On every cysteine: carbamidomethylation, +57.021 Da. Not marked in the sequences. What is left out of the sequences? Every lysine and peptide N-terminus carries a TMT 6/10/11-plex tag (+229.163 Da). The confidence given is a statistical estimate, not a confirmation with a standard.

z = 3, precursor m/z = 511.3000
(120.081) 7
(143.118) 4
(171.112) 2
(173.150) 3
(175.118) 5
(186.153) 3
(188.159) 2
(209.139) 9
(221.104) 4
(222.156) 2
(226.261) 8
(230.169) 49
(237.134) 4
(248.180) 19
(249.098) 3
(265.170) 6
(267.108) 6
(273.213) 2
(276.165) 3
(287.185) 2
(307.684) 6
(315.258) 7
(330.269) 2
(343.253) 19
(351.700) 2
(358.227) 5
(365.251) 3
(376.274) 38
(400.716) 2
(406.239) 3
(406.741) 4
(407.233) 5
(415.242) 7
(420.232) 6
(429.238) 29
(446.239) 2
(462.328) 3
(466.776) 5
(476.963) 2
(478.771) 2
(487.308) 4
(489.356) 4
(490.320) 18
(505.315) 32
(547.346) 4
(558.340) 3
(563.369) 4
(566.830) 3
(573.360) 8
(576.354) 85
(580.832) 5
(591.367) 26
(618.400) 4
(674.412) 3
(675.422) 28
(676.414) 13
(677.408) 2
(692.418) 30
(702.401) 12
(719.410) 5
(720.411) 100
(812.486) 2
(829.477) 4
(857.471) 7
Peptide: LFTEHVAEK
Conf.: 99%
Not ruled out: none close
Mods: only the fixed ones; Molecular formula: C65[13C]8H116N14[15N]2O19; Matched intensity: 79%; Cleavages seen: 8 of 8; Taxon: Homo sapiens
Assignments: 720.411 -> b4, 576.354 -> y3, 230.169 -> intact tag, 376.274 -> y1, 505.315 -> y2, 692.418 -> a4, 429.238 -> b5^2, 675.422 -> y4, 591.367 -> b3, 343.253 -> b1, 490.320 -> b2, 702.401 -> b4-H2O, 209.139 -> int HV-CO, 573.360 -> b3-H2O, 857.471 -> b5, 315.258 -> a1, 120.081 -> imm. F, 420.232 -> b5-H2O^2, 267.108 -> int EH, 406.741 -> y5^2, 143.118 -> int VA-CO, 237.134 -> int HV, 487.308 -> y2-H2O, 563.369 -> a3, 829.477 -> a5, 249.098 -> int EH-H2O, 558.340 -> y3-H2O, 462.328 -> a2, 171.112 -> int VA, 478.771 -> b6^2, 812.486 -> y5

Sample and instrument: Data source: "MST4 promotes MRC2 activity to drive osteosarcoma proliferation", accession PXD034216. Source organism: Homo sapiens. Experimental condition: strain: SaOS-2; material: osteosarcoma cells; tmt mix: MST4 overexpression and empty vector control, three replicates each. Proteolysis was carried out with trypsin. Fragmentation: HCD; instrument: Orbitrap Fusion.